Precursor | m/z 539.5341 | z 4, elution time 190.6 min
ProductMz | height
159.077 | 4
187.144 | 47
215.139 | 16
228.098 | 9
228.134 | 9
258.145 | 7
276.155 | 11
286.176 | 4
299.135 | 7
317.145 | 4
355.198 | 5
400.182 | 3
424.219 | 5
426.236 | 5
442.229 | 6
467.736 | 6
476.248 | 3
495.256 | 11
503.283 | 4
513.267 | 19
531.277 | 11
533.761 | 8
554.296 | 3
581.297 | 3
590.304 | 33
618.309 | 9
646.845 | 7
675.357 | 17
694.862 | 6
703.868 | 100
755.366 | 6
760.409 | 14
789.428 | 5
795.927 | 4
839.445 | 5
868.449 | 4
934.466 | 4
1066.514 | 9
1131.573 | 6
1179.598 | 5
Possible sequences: no confident match
Neutral mass: 2154.107 Da

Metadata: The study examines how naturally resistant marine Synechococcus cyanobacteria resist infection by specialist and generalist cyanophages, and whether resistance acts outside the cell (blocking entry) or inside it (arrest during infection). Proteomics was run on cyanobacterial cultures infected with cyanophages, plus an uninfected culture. Enzyme used for proteolysis: trypsin. The peptide ions were fragmented by HCD; the mass spectrometer was Q Exactive.